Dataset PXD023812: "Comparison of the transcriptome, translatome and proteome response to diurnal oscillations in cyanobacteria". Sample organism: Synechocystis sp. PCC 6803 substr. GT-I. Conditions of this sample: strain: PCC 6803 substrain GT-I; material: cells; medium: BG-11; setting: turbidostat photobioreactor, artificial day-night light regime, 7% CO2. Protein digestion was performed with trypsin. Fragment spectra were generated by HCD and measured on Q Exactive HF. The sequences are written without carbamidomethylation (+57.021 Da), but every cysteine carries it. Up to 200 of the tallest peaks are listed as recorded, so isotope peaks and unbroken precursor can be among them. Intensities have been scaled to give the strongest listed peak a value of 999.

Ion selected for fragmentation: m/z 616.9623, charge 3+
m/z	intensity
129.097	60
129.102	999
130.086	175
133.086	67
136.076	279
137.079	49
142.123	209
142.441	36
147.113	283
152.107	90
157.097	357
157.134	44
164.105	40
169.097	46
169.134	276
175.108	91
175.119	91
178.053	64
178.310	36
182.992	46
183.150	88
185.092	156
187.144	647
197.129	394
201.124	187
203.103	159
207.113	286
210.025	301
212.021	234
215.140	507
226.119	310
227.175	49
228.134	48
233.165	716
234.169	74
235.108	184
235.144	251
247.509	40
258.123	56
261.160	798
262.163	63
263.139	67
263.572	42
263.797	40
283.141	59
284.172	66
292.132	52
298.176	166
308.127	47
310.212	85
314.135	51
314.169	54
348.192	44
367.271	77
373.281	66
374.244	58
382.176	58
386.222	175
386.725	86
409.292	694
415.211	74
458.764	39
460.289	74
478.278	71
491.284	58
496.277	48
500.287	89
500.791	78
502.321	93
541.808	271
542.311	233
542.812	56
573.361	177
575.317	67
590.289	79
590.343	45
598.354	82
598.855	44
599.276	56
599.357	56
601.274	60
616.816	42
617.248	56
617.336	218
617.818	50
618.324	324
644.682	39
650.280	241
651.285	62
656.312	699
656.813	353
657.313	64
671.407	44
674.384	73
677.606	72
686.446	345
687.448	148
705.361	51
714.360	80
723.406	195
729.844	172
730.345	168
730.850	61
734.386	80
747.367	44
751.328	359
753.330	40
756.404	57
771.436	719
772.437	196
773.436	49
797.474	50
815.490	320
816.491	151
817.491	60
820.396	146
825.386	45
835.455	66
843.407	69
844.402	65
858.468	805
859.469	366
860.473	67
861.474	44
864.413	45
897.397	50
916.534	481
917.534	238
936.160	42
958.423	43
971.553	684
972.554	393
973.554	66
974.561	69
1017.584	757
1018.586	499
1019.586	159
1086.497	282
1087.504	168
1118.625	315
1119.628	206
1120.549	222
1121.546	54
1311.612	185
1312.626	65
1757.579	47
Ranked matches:
- GVSFFPQGWELADMHK (prob. 0.99)
Modified residues: none; Calculated mass: 1847.8665 Da; Precursor mass error: -0.8 ppm; Explained intensity: 21%; Backbone bonds with an ion: 11 of 15; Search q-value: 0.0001; Measured neutral mass: 1847.865 Da
Fragment ions:
  129.102 a2
  130.086 y1-NH3
  147.113 y1
  157.097 b2
  226.119 b3-H2O
  283.141 PQG internal
  284.172 y2
  292.132 y5-H2O^2
  314.169 ELA internal
  382.176 SFF internal
  415.211 y3
  599.276 y10-NH3^2
  601.274 y5
  656.312 y11^2
  656.813 y11^2+i
  657.313 y11^2+2i
  714.360 y6
  729.844 y12^2
  730.345 y12^2+i
  730.850 y12^2+2i
  820.396 b8
  825.386 y7-H2O
  843.407 y7
  1086.497 y9
  1087.504 y9+i
  1311.612 y11
  1312.626 y11+i